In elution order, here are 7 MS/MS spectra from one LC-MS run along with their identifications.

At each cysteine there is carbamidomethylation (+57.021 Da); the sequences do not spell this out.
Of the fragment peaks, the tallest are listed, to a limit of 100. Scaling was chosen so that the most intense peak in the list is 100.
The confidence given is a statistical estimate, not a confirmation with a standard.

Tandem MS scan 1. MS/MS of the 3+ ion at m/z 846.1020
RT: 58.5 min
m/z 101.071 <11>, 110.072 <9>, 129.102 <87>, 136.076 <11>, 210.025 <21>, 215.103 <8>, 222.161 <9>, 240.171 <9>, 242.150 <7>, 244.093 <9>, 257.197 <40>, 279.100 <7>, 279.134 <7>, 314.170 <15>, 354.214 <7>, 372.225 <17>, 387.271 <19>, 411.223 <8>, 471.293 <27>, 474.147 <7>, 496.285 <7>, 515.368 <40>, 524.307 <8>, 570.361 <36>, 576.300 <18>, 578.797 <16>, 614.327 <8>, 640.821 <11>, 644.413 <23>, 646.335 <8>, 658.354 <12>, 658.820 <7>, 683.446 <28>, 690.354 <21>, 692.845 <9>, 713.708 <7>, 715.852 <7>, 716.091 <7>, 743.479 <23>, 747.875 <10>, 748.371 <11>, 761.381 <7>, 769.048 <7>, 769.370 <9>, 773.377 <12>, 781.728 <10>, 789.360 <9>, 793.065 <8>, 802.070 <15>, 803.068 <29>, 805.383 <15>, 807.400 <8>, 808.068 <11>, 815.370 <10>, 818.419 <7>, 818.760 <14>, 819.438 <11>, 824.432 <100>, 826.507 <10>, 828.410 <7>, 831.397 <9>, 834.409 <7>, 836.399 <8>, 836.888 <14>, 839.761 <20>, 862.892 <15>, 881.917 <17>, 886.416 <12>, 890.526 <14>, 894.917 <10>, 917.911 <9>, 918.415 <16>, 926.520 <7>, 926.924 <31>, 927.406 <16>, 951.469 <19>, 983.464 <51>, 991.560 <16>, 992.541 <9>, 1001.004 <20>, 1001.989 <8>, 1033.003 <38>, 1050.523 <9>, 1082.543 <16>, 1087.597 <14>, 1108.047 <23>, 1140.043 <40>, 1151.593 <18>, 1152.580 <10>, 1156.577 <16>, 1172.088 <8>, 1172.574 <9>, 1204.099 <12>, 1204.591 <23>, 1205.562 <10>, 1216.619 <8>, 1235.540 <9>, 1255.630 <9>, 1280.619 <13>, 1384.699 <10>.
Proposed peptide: KKDVVIQDDDVECTM(ox)VEKRVL via the M+1 peak - 0.99
Matched intensity: 69%; Bonds covered: 17 of 20; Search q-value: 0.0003
Assigned peaks: 101.071 [imm Q]; 129.102 [b2(2+)]; 215.103 [internal-DV]; 240.171 [b2-17]; 242.150 [internal-IQ]; 244.093 [internal-QD]; 257.197 [b2]; 314.170 [internal-DVV]; 354.214 [b3-18]; 372.225 [b3]; 387.271 [y3]; 471.293 [b4]; 474.147 [internal-QDDD]; 496.285 [y8(2+)]; 515.368 [y4]; 570.361 [b5]; 576.300 [y9(2+)]; 578.797 [b10(2+)]; 640.821 [y10(2+)]; 644.413 [y5]; 658.354 [y11-64(2+)]; 683.446 [b6]; 690.354 [y11(2+)]; 692.845 [b12(2+)]; 743.479 [y6]; 747.875 [y12(2+)]; 748.371 [y12(2+) M+1]; 803.068 [y20(3+)]; 805.383 [y13(2+)]; 824.432 [parent-64(3+)]; 839.761 [parent-18(3+)]; 862.892 [y14(2+)]; 917.911 [y15-18(2+)]; 918.415 [y15-17(2+)]; 926.520 [b8]; 926.924 [y15(2+)]; 951.469 [y16-64(2+)]; 983.464 [y16(2+)]; 991.560 [y8]; 1001.004 [y17-64(2+)]; 1033.003 [y17(2+)]; 1082.543 [y18(2+)]; 1087.597 [y9-64]; 1108.047 [y19-64(2+)]; 1140.043 [y19(2+)]; 1151.593 [y9]; 1156.577 [b10]; 1204.099 [y20(2+)]; 1204.591 [y20(2+) M+1]; 1384.699 [b12]

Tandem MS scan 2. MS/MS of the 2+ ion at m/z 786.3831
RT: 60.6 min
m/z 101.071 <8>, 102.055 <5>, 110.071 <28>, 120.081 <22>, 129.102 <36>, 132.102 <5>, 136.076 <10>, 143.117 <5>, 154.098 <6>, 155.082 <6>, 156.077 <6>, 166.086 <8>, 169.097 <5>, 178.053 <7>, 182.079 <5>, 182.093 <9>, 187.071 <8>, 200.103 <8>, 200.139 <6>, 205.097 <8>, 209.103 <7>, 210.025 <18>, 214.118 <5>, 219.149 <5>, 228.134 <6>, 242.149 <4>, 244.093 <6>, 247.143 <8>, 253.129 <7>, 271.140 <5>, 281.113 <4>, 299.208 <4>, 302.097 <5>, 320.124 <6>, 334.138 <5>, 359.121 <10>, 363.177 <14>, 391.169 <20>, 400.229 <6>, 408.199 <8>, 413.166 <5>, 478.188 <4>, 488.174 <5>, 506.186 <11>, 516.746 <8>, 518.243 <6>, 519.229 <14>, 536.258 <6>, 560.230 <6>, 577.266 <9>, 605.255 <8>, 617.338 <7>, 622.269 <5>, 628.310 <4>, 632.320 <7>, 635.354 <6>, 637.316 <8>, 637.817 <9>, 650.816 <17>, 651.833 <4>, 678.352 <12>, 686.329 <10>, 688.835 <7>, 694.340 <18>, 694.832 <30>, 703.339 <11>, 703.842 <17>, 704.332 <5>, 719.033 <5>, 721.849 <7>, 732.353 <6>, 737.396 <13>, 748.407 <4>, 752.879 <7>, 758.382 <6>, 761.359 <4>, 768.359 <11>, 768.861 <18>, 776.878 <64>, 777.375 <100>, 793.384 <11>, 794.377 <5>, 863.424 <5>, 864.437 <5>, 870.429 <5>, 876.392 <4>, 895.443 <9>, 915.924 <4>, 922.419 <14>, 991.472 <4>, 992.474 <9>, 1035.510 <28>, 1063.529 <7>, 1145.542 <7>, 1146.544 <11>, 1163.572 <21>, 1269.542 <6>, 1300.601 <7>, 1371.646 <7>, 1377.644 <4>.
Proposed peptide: QAAHQLEDRIQDF via the M+1 peak - 0.99
Matched intensity: 58%; Bonds covered: 10 of 12; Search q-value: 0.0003
Assigned peaks: 101.071 [a1]; 102.055 [imm E]; 110.071 [imm H]; 120.081 [imm F]; 166.086 [y1]; 182.093 [b2-18]; 200.103 [b2]; 209.103 [internal-AH]; 242.149 [internal-QL]; 244.093 [internal-QD]; 253.129 [b3-18]; 271.140 [b3]; 281.113 [y2]; 391.169 [b4-17]; 408.199 [b4]; 516.746 [b9-17(2+)]; 518.243 [b5-18]; 519.229 [b5-17]; 536.258 [b5]; 632.320 [b6-17]; 637.316 [b11-17(2+)]; 637.817 [b11-17(2+) M+1]; 650.816 [y10(2+)]; 678.352 [y5]; 686.329 [y11(2+)]; 694.340 [b12-18(2+)]; 694.832 [b12-17(2+)]; 703.339 [b12(2+)]; 703.842 [b12(2+) M+1]; 721.849 [y12(2+)]; 761.359 [b7-17]; 776.878 [parent-18(2+)]; 777.375 [parent-17(2+)]; 793.384 [y6]; 876.392 [b8-17]; 922.419 [y7]; 1035.510 [y8]; 1145.542 [y9-18]; 1146.544 [y9-17]; 1163.572 [y9]; 1371.646 [y11]

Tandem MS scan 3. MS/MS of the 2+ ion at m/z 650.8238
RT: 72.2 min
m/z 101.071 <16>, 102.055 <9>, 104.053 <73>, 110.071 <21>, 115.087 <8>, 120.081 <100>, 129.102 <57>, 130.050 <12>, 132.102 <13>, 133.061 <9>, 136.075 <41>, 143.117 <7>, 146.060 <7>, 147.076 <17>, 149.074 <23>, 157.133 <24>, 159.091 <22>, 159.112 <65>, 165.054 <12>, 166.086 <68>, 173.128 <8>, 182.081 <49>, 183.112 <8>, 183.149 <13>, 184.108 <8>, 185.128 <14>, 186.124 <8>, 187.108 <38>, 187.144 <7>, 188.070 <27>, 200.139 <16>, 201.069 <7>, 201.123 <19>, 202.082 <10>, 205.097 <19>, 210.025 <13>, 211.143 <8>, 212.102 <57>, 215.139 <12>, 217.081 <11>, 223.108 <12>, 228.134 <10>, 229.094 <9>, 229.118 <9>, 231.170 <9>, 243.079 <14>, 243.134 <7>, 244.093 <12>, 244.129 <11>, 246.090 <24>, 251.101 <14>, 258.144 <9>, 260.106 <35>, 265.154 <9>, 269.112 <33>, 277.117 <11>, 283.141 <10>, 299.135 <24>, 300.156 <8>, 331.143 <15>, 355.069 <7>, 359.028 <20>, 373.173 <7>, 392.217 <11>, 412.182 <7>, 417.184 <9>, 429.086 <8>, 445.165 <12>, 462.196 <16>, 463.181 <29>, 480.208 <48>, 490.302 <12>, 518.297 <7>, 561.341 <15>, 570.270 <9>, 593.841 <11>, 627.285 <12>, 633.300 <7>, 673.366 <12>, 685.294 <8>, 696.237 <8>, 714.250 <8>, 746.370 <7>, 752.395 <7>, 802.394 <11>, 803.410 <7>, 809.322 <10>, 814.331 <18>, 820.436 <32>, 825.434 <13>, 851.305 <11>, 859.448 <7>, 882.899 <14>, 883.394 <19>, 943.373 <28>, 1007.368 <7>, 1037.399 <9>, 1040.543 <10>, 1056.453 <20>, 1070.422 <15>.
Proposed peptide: MQAKTLFPNSY via the M+1 peak - 0.99
Matched intensity: 33%; Bonds covered: 6 of 10; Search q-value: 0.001
Assigned peaks: 101.071 [imm Q]; 104.053 [imm M]; 120.081 [imm F]; 136.075 [imm Y]; 182.081 [y1]; 243.079 [b2-17]; 251.101 [y2-18]; 260.106 [b2]; 269.112 [y2]; 299.135 [internal-PNS]; 331.143 [b3]; 462.196 [y4-18]; 463.181 [y4-17]; 480.208 [y4]; 490.302 [internal-KTLF]; 673.366 [b6]; 803.410 [b7-17]; 820.436 [b7]; 1040.543 [y9]

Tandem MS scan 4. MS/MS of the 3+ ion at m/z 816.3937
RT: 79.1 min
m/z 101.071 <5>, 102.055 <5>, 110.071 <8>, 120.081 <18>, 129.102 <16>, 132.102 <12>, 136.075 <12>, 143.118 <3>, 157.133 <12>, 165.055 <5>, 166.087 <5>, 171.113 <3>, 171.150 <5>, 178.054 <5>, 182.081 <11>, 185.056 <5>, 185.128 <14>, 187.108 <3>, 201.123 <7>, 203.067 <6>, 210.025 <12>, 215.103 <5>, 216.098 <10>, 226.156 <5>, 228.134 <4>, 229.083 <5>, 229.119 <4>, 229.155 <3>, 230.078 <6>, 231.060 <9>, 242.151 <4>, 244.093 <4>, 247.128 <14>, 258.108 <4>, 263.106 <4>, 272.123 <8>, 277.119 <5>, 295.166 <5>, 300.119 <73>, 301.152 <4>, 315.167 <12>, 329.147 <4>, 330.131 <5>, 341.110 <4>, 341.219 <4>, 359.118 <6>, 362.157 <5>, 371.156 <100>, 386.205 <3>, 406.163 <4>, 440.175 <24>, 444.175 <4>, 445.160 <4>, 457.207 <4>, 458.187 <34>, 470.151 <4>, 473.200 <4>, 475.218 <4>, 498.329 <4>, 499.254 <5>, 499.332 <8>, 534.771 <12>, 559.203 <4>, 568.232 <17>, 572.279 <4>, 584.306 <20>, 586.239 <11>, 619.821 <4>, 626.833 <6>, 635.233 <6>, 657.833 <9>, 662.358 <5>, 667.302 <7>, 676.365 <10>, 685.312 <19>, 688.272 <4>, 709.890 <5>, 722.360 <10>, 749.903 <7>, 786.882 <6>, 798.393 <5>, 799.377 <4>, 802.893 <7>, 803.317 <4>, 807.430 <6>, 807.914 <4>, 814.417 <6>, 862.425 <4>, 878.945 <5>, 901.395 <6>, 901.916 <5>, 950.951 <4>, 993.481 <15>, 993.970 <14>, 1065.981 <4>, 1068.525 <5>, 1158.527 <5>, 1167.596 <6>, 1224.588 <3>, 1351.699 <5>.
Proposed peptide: LAPKDKPSGDTAAVFEEGGDVDDL via the M+1 peak - 0.90
Matched intensity: 16%; Bonds covered: 10 of 23; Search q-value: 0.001
Assigned peaks: 102.055 [imm E]; 120.081 [imm F]; 132.102 [y1]; 157.133 [a2]; 185.128 [b2]; 229.119 [y2-18]; 247.128 [y2]; 362.157 [y3]; 626.833 [b13(2+)]; 676.365 [b14(2+)]; 749.903 [b15(2+)]; 814.417 [b16(2+)]; 878.945 [b17(2+)]; 993.481 [b20(2+)]; 1158.527 [y23-17(2+)]; 1351.699 [b14]

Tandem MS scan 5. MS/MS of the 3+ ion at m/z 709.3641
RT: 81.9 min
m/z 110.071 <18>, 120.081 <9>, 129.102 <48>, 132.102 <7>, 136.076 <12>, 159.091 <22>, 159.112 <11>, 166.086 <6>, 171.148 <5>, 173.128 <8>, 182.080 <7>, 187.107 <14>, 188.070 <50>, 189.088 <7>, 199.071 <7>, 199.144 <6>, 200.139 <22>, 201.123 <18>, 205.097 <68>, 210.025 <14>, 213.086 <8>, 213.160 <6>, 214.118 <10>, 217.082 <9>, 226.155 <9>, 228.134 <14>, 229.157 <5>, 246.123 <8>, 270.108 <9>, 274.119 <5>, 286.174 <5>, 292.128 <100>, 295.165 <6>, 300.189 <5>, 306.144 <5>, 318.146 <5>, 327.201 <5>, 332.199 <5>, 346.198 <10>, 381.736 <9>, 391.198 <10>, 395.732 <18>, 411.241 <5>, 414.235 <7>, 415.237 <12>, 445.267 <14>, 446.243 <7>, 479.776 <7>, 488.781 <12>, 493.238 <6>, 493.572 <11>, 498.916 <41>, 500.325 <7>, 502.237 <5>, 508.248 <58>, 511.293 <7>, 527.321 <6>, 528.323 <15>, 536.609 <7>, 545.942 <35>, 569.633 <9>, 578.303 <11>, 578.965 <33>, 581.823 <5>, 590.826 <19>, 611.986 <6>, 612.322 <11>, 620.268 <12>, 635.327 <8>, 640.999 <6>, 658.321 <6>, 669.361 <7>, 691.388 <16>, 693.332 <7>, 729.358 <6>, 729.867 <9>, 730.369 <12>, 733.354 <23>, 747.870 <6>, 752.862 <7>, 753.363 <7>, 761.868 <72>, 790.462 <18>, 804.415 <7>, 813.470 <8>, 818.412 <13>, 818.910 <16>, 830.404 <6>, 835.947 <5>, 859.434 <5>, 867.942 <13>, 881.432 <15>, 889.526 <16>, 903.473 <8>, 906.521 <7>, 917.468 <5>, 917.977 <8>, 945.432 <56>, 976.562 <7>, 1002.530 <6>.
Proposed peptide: DTAKGM(ox)LPDPKNTHIVVSW via the M+1 peak - 0.99
Matched intensity: 41%; Bonds covered: 11 of 18; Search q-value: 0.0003
Assigned peaks: 110.071 [imm H]; 159.091 [imm W]; 189.088 [a2]; 199.071 [b2-18]; 205.097 [y1]; 217.082 [b2]; 270.108 [b3-18]; 274.119 [y2-18]; 286.174 [internal-VVS]; 292.128 [y2]; 318.146 [internal-GM(ox)L]; 391.198 [y3]; 446.243 [internal-KGM(ox)L]; 578.303 [internal-PKNTH]; 581.823 [y10-18(2+)]; 590.826 [y10(2+)]; 620.268 [b6]; 691.388 [internal-PKNTHI]; 693.332 [b13(2+)]; 733.354 [b7]; 752.862 [b14-18(2+)]; 753.363 [b14-18(2+) M+1]; 761.868 [b14(2+)]; 818.412 [b15(2+)]; 818.910 [b15(2+) M+1]; 830.404 [b8]; 859.434 [b16-17(2+)]; 867.942 [b16(2+)]; 881.432 [b9-64]; 945.432 [b9]

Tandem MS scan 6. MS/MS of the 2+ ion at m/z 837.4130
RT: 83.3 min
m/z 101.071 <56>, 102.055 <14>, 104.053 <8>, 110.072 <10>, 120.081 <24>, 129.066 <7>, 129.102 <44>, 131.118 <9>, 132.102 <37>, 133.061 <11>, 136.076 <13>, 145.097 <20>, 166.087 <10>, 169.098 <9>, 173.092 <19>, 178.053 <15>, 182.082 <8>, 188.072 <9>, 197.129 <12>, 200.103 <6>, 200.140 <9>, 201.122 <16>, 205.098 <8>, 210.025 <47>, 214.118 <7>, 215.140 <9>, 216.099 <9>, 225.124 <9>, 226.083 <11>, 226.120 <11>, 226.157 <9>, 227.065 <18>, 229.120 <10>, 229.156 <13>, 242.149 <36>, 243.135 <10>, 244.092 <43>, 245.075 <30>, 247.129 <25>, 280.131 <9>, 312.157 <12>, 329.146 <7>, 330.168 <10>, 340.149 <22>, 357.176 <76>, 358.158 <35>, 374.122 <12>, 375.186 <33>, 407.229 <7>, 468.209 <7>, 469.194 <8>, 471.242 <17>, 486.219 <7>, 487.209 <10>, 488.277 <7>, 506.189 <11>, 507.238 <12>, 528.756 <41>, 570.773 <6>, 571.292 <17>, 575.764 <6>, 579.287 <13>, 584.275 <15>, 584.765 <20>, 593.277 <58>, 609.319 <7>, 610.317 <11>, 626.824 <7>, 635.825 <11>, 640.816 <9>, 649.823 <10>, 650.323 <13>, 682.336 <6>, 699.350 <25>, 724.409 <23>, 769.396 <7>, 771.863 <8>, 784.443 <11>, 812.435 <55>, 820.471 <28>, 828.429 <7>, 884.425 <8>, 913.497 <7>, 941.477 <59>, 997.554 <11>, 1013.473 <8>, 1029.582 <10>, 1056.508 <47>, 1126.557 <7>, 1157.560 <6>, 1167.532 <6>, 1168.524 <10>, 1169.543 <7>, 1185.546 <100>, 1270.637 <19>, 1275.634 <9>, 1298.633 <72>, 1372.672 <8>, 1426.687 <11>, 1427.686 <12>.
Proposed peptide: TAQNRQLEDELQDL via the M+1 peak - 0.99
Matched intensity: 63%; Bonds covered: 11 of 13; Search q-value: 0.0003
Assigned peaks: 101.071 [imm Q]; 102.055 [imm E]; 132.102 [y1]; 145.097 [a2]; 173.092 [b2]; 200.103 [internal-AQ]; 215.140 [internal-LE-28]; 216.099 [internal-QD-28]; 225.124 [internal-LE-18]; 227.065 [internal-ED-18]; 229.120 [y2-18]; 242.149 [internal-QL]; 243.135 [internal-LE]; 244.092 [internal-QD]; 245.075 [internal-ED]; 247.129 [y2]; 357.176 [y3-18]; 358.158 [y3-17]; 375.186 [y3]; 471.242 [b8(2+)]; 486.219 [internal-QLED]; 528.756 [b9(2+)]; 571.292 [b5]; 584.275 [b10-18(2+)]; 584.765 [b10-17(2+)]; 593.277 [b10(2+)]; 640.816 [b11-18(2+)]; 649.823 [b11(2+)]; 650.323 [b11(2+) M+1]; 699.350 [b6]; 784.443 [a7]; 812.435 [b7]; 941.477 [b8]; 1056.508 [b9]; 1167.532 [b10-18]; 1168.524 [b10-17]; 1185.546 [b10]; 1270.637 [a11]; 1298.633 [b11]; 1372.672 [y11]; 1426.687 [b12]; 1427.686 [b12 M+1]

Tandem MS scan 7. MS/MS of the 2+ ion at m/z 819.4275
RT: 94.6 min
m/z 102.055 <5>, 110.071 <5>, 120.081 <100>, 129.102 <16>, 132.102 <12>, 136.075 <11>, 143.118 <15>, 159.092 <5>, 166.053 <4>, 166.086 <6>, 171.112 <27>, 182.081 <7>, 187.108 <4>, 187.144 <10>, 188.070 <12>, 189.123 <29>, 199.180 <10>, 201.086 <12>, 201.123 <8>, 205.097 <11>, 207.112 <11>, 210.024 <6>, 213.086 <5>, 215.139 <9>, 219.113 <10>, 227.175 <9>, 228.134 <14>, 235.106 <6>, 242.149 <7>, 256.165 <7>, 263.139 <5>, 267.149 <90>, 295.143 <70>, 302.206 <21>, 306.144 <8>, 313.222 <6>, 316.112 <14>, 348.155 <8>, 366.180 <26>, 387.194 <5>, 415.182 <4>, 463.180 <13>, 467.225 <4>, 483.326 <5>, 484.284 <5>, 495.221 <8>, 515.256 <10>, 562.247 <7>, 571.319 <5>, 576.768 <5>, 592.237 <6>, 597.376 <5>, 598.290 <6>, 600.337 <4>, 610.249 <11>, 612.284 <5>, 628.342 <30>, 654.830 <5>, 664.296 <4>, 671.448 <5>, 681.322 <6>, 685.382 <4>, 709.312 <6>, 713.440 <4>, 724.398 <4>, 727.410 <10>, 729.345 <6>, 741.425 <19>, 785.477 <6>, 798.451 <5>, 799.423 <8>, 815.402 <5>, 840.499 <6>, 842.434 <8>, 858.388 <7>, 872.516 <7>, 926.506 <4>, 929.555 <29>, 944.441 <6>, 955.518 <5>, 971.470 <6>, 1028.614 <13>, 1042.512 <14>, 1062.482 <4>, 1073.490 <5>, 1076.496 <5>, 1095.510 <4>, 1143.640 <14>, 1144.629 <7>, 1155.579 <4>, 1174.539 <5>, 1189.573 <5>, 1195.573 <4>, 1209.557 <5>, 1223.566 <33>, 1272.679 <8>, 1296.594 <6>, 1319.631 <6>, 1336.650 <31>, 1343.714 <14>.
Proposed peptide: FFAEDVGSNKGAIIGL - 0.99
Matched intensity: 58%; Bonds covered: 14 of 15; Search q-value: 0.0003
Assigned peaks: 102.055 [imm E]; 120.081 [imm F]; 132.102 [y1]; 171.112 [y2-18]; 189.123 [y2]; 199.180 [internal-II-28]; 201.086 [internal-AE]; 219.113 [internal-FA]; 227.175 [internal-II]; 242.149 [internal-GAI]; 267.149 [a2]; 295.143 [b2]; 302.206 [y3]; 316.112 [internal-AED]; 348.155 [internal-FAE]; 366.180 [b3]; 415.182 [internal-AEDV]; 463.180 [internal-FAED]; 467.225 [a4]; 495.221 [b4]; 576.768 [b11(2+)]; 592.237 [b5-18]; 610.249 [b5]; 612.284 [b12(2+)]; 671.448 [y7]; 681.322 [a6]; 709.312 [b6]; 785.477 [y8]; 872.516 [y9]; 1028.614 [y11]; 1095.510 [b10]; 1143.640 [y12]; 1195.573 [a12]; 1223.566 [b12]; 1272.679 [y13]; 1319.631 [b13-17]; 1336.650 [b13]; 1343.714 [y14]

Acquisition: Organism(s): Homo sapiens. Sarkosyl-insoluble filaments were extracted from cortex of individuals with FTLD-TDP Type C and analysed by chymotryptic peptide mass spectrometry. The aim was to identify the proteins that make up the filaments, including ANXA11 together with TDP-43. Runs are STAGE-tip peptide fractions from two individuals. Recorded for this sample: material: prefrontal cortex, sarkosyl-insoluble filament extract; clinical group: FTLD-TDP type C; extract: sarkosyl-insoluble, chymotrypsin digest; fraction: 1. Digested with chymotrypsin. The fragmentation method was HCD, and the measurements were made on Q Exactive Plus.